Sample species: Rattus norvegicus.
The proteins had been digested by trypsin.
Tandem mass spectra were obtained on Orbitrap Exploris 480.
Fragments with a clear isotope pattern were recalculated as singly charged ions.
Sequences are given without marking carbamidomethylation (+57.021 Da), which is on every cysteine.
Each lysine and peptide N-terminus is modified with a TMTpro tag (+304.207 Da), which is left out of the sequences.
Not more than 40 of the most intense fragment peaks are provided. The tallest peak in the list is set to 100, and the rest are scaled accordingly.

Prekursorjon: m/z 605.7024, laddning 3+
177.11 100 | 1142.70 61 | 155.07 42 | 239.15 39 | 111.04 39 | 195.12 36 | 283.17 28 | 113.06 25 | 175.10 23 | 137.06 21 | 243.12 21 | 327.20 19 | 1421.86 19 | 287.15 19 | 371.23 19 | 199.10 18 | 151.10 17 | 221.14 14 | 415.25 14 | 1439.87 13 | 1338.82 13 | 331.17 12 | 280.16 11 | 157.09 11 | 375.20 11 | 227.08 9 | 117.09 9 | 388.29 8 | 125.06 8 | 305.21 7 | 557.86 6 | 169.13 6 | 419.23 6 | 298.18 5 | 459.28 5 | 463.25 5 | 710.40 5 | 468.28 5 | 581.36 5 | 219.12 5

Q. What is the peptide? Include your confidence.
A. YLEKPVTMLL
ID confidence: 0.99
Other candidates: none

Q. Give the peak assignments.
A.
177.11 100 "none" | 1142.70 61 "b4" | 155.07 42 "none" | 239.15 39 "none" | 111.04 39 "none" | 195.12 36 "none" | 283.17 28 "none" | 113.06 25 "none" | 175.10 23 "none" | 137.06 21 "none" | 243.12 21 "none" | 327.20 19 "none" | 1421.86 19 "b7-H2O" | 287.15 19 "none" | 371.23 19 "none" | 199.10 18 "none" | 151.10 17 "none" | 221.14 14 "none" | 415.25 14 "none" | 1439.87 13 "b7" | 1338.82 13 "b6" | 331.17 12 "none" | 280.16 11 "none" | 157.09 11 "none" | 375.20 11 "none" | 227.08 9 "none" | 117.09 9 "none" | 388.29 8 "none" | 125.06 8 "none" | 305.21 7 "cleaved tag" | 557.86 6 "none" | 169.13 6 "none" | 419.23 6 "none" | 298.18 5 "none" | 459.28 5 "none" | 463.25 5 "none" | 710.40 5 "b3" | 468.28 5 "b1" | 581.36 5 "b2" | 219.12 5 "none"

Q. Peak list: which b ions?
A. b1, b2, b3, b4, b6 and b7.

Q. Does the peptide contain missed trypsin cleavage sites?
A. None were missed.